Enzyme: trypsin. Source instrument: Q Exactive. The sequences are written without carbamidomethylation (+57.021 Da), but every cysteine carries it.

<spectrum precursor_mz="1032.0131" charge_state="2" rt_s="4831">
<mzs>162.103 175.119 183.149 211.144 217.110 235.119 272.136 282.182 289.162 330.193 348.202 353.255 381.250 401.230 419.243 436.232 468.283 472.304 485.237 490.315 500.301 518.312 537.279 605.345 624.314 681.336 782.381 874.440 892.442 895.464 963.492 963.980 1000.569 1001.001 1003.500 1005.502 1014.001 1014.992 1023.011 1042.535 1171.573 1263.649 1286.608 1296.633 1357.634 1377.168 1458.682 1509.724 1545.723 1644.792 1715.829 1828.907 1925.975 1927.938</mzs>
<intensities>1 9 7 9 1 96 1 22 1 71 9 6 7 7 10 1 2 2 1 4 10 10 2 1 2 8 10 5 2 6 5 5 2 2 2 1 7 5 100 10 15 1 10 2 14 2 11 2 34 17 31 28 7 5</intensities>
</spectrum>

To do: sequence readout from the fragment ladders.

Precursor at m/z 1032.0131 and 2+, hence neutral mass 2062.012 Da.

Reading the y ions from the C-terminus, with water plus a proton (19.018) as the start:
y1 175.119: +156.101 = R
y2 289.162: +114.043 = N
y3 436.232: +147.070 = F
y4 537.279: +101.047 = T
y5 624.314: +87.035 = S
y6 681.336: +57.022 = G
y7 782.381: +101.045 = T
y8 895.464: +113.083 = L/I
y9 1042.535: +147.071 = F
y10 1171.573: +129.038 = E
y11 1286.608: +115.035 = D
y12 1357.634: +71.026 = A
y13 1458.682: +101.048 = T
y14 1545.723: +87.041 = S
y15 1644.792: +99.069 = V
y16 1715.829: +71.037 = A
y17 1828.907: +113.078 = L/I
y18 1925.975: +97.068 = P
From the final y ion to the whole peptide (MH+): 137.04 = H

b series | from N-terminus | start H+ (1.007):
b2 235.119: +234.112 = perhaps A + Y, or F + S, or H + P (order unknown)
b3 348.202: +113.083 = L/I
b4 419.243: +71.041 = A
b5 518.312: +99.069 = V
b6 605.345: +87.033 = S
b ion 892.442: +287.097 = a gap that this step does not resolve

The matched peptide is HPLAVSTADEFLTGSTFNR, calculated mass 2062.012 Da. The masses do not tell L from I, so that choice is not read from the ladders.

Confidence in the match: 0.99
Matched peaks:
ion	m/z
y1	175.119
y2	289.162
y3	436.232
y4	537.279
y5	624.314
y6	681.336
y7	782.381
y8	895.464
y9	1042.535
y10	1171.573
y11	1286.608
y12	1357.634
y13	1458.682
y14	1545.723
y15	1644.792
y16	1715.829
y17	1828.907
y18	1925.975
y18^2+	963.492
b2	235.119
b3	348.202
b4	419.243
b5	518.312
b6	605.345
b9	892.442
y2-17	272.136
b2-18	217.110
b3-18	330.193
b4-18	401.230
b5-18	500.301
b9-18	874.440
b10-18	1003.500
b12-18	1263.649
a5	490.315
parent-18^2+	1023.011
int(PL-28)	183.149
int(PL)	211.144
int(PLA)	282.182
int(PLAV)	381.250
int(PLAVS)	468.283